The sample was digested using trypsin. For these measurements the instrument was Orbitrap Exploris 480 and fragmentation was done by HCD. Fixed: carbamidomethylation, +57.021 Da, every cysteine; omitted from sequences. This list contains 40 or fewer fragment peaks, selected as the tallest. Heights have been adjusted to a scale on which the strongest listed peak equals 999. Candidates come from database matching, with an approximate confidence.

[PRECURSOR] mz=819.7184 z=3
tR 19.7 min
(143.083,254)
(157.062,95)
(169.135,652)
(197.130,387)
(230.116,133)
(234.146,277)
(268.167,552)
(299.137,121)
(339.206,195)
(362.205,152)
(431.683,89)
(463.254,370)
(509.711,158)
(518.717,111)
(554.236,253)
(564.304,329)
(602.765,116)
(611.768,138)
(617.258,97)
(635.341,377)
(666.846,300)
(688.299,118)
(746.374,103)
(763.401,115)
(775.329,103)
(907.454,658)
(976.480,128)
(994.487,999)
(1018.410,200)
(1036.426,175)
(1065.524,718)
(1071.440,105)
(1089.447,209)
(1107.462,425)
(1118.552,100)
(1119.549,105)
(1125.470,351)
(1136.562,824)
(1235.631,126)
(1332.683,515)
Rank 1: AASSGSSSASSSSAPVAASSGQATTQSK (0.99)
Mods: none; Elemental formula: C95H161N31O45; Calculated monoisotopic mass: 2456.1263 Da; Precursor mass error: +2.9 ppm; Cleavages seen: 14 of 27; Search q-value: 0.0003; Measured neutral mass: 2456.133 Da; Stretches of unproven order: S4-A14, S20-G21, S27-K28
Fragment assignments:
  143.083 b2
  169.135 int(PV-28)
  197.130 int(PV)
  230.116 b3
  234.146 y2
  268.167 int(APV)
  299.137 b4-18
  339.206 int(APVA)
  362.205 y3
  463.254 y4
  564.304 y5
  617.258 b8-18
  635.341 y6
  666.846 y14^2
  688.299 b9-18
  746.374 y7-17
  763.401 y7
  775.329 b10-18
  907.454 y9
  976.480 y10-18
  994.487 y10
  1036.426 b13-18
  1065.524 y11
  1107.462 b14-18
  1118.552 y12-18
  1119.549 y12-18 M+1
  1125.470 b14
  1136.562 y12
  1235.631 y13
  1332.683 y14